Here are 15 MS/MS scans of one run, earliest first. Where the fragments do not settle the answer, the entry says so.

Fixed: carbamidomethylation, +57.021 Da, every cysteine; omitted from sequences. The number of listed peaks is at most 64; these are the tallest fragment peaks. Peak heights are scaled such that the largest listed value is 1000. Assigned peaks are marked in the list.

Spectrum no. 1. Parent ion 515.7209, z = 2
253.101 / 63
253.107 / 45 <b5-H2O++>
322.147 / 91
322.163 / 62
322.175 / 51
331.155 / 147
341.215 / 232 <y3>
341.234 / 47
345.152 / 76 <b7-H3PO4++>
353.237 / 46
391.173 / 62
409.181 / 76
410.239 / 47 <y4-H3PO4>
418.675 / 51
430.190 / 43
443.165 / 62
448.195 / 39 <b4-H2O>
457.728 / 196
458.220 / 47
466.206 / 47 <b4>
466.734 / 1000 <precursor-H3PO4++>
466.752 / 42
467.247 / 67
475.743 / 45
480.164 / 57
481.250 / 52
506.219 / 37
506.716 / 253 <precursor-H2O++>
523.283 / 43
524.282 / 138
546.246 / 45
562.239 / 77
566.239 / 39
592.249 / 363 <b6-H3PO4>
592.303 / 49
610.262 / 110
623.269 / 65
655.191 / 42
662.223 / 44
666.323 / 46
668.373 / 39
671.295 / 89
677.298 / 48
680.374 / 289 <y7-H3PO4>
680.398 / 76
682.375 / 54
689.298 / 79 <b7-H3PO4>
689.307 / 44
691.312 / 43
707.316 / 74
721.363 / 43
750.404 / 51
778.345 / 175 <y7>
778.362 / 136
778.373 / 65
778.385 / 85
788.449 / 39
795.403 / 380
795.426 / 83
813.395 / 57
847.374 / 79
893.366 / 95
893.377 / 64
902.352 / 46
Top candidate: DHNVGS(ph)PPK
Estimated probability: 65%
Close rivals: HDNVGS(ph)PPK (prob. 35%)
The peaks leave doubt about the order of one residue pair.
Precursor neutral mass: 1029.427 Da

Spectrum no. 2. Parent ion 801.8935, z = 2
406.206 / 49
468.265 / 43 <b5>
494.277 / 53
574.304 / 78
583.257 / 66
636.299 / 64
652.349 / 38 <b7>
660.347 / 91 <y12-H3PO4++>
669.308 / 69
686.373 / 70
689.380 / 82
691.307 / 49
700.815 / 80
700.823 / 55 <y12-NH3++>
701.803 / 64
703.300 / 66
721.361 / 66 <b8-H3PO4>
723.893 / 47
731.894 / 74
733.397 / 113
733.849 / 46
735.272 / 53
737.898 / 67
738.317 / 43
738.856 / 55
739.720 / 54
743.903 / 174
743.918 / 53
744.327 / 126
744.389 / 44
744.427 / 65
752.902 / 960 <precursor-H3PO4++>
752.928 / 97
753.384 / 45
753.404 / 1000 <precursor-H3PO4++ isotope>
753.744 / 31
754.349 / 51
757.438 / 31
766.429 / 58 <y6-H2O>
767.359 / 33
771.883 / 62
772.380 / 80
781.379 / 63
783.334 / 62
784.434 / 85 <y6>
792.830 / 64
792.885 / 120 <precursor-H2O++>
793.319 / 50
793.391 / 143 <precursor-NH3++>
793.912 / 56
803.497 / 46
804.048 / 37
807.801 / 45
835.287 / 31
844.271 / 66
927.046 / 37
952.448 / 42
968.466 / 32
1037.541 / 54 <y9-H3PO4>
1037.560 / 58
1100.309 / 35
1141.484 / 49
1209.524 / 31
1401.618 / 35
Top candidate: KGPGQPSS(ph)PQRLDR
Estimated probability: 80%
Close rivals: KGPGQPS(ph)SPQRLDR (prob. 5%)
Too few site-determining ions to place the modification firmly.
Precursor neutral mass: 1601.772 Da

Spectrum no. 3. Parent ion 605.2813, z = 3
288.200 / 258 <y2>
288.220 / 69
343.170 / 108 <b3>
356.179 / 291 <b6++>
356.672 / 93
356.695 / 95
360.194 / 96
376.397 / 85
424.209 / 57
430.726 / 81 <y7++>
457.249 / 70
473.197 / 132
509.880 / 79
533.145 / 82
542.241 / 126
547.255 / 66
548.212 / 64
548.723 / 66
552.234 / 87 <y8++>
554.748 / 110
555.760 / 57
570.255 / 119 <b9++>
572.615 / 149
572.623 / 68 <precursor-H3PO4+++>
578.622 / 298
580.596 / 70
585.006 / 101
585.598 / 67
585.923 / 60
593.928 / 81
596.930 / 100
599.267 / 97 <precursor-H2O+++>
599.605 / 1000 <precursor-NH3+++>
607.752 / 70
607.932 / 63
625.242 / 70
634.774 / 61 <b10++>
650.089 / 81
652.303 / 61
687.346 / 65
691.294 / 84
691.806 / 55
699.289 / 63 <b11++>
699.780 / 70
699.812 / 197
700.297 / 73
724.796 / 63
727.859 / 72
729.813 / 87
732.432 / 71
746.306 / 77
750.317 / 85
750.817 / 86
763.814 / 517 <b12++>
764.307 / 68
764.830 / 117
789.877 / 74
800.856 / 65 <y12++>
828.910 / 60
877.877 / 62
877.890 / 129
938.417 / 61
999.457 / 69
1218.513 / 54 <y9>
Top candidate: RGERPDY(ph)KGEEELR
Estimated probability: 99%
Close rivals: none
Molecular formula: C72H117N24O29P; Matched intensity: 40%; Bonds covered: 9 of 13; Precursor neutral mass: 1812.822 Da

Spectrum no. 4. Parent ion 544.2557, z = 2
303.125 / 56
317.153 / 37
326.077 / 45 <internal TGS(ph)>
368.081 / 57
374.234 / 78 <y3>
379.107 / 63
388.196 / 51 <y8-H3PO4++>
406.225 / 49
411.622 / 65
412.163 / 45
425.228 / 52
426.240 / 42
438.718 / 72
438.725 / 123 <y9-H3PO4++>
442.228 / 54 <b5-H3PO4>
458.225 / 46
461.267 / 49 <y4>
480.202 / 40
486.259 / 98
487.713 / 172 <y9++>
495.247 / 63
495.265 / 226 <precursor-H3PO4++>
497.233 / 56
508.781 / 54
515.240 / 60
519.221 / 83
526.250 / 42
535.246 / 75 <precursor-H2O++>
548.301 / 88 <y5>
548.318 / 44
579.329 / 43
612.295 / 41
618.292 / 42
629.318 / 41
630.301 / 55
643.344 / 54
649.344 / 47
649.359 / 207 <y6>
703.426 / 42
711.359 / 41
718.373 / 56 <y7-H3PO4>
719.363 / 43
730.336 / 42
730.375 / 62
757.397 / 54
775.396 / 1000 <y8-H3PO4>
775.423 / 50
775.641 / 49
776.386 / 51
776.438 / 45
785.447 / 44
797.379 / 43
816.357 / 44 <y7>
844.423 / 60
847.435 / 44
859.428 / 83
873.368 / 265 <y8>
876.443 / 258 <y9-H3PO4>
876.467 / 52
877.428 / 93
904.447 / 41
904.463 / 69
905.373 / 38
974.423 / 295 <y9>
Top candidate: LTGS(ph)TSSLNK
Estimated probability: 95%
Close rivals: none
Molecular formula: C41H75N12O20P; Matched intensity: 55%; Bonds covered: 7 of 9; Precursor neutral mass: 1086.497 Da

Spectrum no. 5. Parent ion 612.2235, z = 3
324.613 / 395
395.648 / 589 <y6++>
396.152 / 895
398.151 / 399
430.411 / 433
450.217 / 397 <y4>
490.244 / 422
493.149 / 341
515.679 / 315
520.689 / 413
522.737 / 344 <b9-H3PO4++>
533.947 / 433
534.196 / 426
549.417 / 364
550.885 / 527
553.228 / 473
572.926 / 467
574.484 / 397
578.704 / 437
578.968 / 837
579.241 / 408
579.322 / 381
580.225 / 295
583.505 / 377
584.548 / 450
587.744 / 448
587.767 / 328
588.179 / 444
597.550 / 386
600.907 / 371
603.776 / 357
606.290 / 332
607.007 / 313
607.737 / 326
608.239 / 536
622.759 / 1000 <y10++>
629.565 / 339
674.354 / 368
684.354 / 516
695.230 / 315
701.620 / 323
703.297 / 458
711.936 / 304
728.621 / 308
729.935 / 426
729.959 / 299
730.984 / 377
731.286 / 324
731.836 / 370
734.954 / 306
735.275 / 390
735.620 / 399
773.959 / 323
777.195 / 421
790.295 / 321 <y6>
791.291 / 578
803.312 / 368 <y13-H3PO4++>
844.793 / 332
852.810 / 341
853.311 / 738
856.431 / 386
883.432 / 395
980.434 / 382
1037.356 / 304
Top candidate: MS(ph)YEPNKDPY(ph)GSMR
Estimated probability: 55%
Close rivals: MSY(ph)EPNKDPY(ph)GSMR (prob. 30%)
Too few site-determining ions to place the modification firmly.
Precursor neutral mass: 1833.649 Da

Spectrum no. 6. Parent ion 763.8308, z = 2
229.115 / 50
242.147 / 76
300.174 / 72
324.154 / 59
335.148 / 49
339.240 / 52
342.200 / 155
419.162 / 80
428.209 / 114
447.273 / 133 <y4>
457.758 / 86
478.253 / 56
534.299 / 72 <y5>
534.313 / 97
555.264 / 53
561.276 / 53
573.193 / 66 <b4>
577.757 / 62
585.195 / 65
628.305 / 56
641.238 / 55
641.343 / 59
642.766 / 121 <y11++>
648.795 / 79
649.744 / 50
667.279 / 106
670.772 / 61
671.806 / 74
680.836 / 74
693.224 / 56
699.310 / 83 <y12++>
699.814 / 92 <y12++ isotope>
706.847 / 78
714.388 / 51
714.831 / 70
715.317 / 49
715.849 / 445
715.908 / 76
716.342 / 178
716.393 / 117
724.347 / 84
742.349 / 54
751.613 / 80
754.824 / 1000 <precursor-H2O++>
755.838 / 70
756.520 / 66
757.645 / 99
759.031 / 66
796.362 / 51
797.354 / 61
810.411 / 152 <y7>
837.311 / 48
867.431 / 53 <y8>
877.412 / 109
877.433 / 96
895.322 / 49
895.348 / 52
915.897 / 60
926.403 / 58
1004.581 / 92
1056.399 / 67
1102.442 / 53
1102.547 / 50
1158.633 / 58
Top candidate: ELY(ph)SSGEFSSGRK
Estimated probability: 90%
Close rivals: ELYS(ph)SGEFSSGRK (prob. 5%)
Too few site-determining ions to place the modification firmly.
Molecular formula: C62H96N17O26P; Matched intensity: 29%; Bonds covered: 7 of 12; Precursor neutral mass: 1525.647 Da

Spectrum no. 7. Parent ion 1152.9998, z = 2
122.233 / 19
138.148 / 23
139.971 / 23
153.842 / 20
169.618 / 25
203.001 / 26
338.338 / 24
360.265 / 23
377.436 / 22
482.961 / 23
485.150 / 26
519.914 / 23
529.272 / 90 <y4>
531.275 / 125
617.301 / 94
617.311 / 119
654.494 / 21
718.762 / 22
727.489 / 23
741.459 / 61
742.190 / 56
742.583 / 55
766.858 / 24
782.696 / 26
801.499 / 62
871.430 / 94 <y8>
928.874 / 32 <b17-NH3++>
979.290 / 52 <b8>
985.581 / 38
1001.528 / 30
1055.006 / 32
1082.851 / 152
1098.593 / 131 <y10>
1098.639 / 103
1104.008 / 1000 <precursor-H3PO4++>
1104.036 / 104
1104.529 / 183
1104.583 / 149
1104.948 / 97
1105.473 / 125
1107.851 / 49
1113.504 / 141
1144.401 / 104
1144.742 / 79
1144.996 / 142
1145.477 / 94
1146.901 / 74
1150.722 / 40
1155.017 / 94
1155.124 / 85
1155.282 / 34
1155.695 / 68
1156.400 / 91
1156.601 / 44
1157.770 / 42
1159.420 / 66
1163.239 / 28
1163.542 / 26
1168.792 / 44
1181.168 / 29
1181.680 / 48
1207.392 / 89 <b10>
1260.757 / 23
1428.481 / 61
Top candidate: S(ph)RSGSS(ph)QELDVKPSASPQER
Estimated probability: 20%
Close rivals: S(ph)RSGS(ph)SQELDVKPSASPQER (prob. 20%); S(ph)RS(ph)GSSQELDVKPSASPQER (prob. 15%)
Too few site-determining ions to place the modification firmly.
Precursor neutral mass: 2303.985 Da

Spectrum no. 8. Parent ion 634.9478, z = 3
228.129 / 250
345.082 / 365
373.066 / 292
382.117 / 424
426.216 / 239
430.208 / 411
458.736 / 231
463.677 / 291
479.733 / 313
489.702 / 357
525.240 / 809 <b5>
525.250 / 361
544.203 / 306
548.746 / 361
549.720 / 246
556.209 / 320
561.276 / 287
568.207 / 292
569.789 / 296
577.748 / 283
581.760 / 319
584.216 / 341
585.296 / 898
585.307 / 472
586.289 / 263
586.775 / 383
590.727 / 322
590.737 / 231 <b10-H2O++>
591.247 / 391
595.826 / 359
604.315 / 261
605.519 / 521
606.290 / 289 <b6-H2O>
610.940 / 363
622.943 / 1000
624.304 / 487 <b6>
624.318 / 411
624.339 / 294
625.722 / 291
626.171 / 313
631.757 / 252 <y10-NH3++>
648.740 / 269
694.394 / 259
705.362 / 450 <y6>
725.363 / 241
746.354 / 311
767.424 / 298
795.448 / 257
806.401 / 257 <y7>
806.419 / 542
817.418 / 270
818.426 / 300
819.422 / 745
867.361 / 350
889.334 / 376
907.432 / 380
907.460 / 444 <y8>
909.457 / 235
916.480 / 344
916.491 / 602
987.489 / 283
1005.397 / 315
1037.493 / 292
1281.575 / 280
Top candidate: HATNTVY(ph)ETTCTPISK
Estimated probability: 90%
Close rivals: none
Molecular formula: C77H124N21O31PS; Matched intensity: 14%; Bonds covered: 5 of 15; Precursor neutral mass: 1901.822 Da

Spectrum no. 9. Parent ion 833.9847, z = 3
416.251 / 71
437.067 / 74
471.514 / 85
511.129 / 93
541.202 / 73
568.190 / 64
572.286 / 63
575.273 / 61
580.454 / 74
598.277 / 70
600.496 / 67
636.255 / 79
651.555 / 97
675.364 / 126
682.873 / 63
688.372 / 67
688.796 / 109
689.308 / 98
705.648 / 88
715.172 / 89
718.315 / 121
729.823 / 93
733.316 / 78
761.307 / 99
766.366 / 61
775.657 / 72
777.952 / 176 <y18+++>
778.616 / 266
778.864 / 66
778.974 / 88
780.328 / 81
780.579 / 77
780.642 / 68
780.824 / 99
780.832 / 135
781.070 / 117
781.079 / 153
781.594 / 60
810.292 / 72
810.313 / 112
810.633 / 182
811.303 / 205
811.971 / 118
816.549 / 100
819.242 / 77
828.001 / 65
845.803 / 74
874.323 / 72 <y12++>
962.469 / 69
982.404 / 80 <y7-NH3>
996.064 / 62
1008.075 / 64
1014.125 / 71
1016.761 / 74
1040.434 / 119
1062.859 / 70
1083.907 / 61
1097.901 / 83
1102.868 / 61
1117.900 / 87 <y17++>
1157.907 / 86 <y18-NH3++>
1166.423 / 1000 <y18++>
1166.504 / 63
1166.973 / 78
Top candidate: APPGDEEGFDY(ph)NEEERYDCK
Estimated probability: 40%
Close rivals: APPGDEEGFDYNEEERY(ph)DCK (prob. 20%)
Too few site-determining ions to place the modification firmly.
Precursor neutral mass: 2498.932 Da

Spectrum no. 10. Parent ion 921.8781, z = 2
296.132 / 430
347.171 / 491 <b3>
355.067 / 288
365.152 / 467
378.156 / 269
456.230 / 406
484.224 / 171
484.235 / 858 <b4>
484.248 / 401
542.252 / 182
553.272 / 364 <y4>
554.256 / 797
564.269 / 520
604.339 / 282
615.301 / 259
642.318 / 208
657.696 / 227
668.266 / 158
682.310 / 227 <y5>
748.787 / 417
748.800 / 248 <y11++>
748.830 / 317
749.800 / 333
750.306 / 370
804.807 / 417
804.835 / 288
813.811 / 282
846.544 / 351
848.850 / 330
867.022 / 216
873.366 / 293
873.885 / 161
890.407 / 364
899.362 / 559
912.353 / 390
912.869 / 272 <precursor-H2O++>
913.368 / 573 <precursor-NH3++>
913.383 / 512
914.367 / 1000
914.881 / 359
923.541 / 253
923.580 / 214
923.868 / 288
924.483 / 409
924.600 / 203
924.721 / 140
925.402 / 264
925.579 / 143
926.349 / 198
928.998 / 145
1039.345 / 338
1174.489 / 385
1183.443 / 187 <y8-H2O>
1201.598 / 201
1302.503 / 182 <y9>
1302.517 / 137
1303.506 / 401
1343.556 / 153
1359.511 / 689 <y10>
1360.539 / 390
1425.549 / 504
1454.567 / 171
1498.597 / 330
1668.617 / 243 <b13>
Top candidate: FAQHGTFEY(ph)EYSQR
Estimated probability: 85%
Close rivals: none
Molecular formula: C80H108N21O28P; Matched intensity: 20%; Bonds covered: 6 of 13; Precursor neutral mass: 1841.742 Da

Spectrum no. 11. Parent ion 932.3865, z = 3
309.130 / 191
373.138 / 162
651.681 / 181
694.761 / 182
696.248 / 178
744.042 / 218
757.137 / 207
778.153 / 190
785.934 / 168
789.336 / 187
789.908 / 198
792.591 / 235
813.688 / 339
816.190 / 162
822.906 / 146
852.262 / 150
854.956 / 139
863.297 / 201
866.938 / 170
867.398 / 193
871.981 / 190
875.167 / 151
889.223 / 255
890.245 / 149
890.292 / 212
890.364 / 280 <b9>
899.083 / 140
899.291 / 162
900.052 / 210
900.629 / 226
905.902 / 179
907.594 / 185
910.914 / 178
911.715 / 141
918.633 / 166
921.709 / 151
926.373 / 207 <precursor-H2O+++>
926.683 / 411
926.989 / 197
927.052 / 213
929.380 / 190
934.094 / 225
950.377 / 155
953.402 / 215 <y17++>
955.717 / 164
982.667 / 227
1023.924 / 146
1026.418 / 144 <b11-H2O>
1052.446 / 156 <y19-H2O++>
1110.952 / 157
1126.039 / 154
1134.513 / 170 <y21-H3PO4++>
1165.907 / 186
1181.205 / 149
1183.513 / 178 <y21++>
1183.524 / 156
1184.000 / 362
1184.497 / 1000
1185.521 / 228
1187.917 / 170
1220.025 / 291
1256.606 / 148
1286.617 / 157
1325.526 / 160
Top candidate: GEGDAPFSEPGTTSTQRPS(ph)S(ph)PETATK
Estimated probability: 20%
Close rivals: GEGDAPFSEPGTTS(ph)TQRPSS(ph)PETATK (prob. 10%); GEGDAPFSEPGTTSTQRPSS(ph)PET(ph)ATK (prob. 5%)
Too few site-determining ions to place the modification firmly.
Precursor neutral mass: 2794.138 Da

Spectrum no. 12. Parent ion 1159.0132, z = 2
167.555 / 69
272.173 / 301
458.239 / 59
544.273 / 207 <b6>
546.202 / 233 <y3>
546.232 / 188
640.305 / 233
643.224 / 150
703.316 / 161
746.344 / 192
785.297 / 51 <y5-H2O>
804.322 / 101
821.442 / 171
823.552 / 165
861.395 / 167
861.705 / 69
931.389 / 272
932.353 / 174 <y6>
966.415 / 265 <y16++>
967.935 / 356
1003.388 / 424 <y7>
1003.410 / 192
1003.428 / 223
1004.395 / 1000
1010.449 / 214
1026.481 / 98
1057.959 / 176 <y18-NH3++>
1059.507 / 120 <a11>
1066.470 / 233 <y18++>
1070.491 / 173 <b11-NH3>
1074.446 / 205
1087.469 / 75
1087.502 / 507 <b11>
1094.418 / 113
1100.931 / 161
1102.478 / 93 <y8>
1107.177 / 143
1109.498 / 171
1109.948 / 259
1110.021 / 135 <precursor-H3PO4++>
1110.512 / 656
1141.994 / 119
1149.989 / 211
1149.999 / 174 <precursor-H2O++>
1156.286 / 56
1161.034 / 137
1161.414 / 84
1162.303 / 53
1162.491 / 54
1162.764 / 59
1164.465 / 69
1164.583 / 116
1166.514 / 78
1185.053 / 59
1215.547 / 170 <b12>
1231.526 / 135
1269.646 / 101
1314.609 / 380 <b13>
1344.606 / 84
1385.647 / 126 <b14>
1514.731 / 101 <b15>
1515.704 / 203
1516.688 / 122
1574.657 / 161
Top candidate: NASLASSNNDLQVAEEQY(ph)QR
Estimated probability: 90%
Close rivals: none
Molecular formula: C91H146N29O40P; Matched intensity: 32%; Bonds covered: 9 of 19; Precursor neutral mass: 2316.012 Da

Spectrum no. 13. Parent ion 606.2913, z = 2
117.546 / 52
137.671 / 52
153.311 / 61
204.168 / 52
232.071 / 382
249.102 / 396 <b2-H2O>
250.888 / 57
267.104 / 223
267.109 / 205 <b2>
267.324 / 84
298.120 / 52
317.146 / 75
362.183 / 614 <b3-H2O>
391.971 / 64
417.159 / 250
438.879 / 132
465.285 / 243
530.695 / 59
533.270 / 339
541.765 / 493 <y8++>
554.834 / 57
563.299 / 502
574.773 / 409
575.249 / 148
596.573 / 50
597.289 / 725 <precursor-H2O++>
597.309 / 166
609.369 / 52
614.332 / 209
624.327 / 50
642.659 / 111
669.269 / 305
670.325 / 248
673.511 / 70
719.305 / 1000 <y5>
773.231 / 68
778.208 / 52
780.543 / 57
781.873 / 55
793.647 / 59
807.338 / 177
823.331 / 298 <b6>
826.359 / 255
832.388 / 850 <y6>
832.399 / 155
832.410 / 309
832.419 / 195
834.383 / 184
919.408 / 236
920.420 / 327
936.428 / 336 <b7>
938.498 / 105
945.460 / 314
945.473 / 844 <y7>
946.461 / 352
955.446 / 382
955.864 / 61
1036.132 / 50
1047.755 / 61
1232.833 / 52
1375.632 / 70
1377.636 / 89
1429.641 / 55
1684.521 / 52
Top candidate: EHLLSY(ph)LEK
Estimated probability: 98%
Close rivals: none
Molecular formula: C52H83N12O19P; Matched intensity: 41%; Bonds covered: 6 of 8; Precursor neutral mass: 1210.568 Da

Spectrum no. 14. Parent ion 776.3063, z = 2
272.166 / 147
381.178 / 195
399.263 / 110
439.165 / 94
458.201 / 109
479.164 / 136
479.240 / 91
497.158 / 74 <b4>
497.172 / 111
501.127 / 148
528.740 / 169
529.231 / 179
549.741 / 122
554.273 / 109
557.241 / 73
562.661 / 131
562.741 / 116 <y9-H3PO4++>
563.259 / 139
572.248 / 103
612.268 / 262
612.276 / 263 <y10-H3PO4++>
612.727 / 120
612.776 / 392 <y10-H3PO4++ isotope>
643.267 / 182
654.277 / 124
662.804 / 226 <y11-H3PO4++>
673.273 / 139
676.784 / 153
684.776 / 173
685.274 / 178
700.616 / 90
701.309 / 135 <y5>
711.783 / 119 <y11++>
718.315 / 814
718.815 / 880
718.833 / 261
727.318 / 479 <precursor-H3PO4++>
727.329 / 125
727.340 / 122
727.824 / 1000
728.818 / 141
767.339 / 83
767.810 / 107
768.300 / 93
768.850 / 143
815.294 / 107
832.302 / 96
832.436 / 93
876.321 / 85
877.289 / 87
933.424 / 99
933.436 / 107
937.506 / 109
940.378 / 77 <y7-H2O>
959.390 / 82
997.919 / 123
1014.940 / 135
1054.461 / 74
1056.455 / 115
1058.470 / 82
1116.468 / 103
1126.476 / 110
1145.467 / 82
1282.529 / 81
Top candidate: ETVS(ph)PPCFDEYK
Estimated probability: 90%
Close rivals: none
Molecular formula: C65H95N14O26PS; Matched intensity: 17%; Bonds covered: 3 of 11; Precursor neutral mass: 1550.598 Da

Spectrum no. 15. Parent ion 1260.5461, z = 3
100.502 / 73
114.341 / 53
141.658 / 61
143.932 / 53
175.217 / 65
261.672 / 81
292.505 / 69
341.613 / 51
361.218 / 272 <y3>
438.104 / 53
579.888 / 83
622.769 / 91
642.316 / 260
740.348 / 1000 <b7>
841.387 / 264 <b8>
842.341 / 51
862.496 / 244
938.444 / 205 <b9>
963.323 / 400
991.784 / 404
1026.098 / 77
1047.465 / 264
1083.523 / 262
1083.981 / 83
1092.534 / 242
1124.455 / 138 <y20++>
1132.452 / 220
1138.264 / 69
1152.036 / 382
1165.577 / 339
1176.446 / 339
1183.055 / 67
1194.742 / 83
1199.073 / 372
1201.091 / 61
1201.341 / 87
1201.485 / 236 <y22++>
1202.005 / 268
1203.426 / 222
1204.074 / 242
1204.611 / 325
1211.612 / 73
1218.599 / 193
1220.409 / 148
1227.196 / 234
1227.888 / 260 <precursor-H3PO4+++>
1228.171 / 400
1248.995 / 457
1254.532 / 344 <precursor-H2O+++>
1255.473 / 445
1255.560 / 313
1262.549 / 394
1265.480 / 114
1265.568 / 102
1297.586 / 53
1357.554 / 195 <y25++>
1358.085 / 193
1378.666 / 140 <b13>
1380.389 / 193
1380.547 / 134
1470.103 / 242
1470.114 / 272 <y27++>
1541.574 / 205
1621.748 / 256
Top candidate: IEEAPEATPQPSQPGPSS(ph)PISLS(ph)AEEENAEGEVSR
Estimated probability: 20%
Close rivals: IEEAPEATPQPSQPGPSS(ph)PIS(ph)LSAEEENAEGEVSR (prob. 10%); IEEAPEATPQPSQPGPSSPIS(ph)LS(ph)AEEENAEGEVSR (prob. 10%); IEEAPEATPQPSQPGPSSPISLS(ph)AEEENAEGEVS(ph)R (prob. 5%)
Too few site-determining ions to place the modification firmly.
Precursor neutral mass: 3778.616 Da

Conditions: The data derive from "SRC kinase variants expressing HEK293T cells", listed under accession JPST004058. The sample was sourced from Homo sapiens. Sample details: strain: HEK293T; material: cell lysate; extract: TiO2 phosphopeptide enrichment. Digestion was done with trypsin.